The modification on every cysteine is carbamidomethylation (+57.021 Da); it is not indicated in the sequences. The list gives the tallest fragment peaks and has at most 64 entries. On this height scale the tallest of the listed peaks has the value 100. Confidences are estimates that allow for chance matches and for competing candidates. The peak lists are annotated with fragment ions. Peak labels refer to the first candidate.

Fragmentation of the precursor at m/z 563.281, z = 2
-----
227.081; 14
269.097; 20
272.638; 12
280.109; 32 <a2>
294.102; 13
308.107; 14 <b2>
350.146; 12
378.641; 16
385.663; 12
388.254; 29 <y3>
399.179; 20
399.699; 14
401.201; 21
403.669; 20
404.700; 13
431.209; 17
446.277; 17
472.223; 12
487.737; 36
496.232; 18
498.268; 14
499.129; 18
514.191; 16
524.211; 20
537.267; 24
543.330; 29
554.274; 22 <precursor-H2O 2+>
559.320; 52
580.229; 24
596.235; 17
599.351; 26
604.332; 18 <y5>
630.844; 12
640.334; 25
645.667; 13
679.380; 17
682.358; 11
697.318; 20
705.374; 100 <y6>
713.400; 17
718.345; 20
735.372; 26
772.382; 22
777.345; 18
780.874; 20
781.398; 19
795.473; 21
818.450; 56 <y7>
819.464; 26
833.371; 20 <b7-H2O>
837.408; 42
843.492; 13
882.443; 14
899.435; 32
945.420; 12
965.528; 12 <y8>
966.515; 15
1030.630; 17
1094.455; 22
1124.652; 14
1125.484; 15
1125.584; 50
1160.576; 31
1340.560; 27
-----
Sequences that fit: {"CFITSELQK": "high, 99%"}
Mods: only the fixed ones; Chemical formula: C49H80N12O16S; Theoretical neutral mass: 1124.5536 Da; Protein match: Spermatogenesis associated 31 subfamily D, member 1C (Spata31d1c, E9QAF1); Residues: 565-573; Protein's organism: Mus musculus; Precursor neutral mass: 1124.547 Da

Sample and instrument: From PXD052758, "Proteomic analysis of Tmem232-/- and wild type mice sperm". The sample was taken from Mus musculus. The sample: material: sperm from caudal epididymis; time: 8 weeks old; multiplexed genotypes: Tmem232 knockout and wild type. Enzyme: trypsin. Spectra were acquired on timsTOF Pro. Where isotope peaks gave a fragment's charge, it was converted to its singly charged m/z.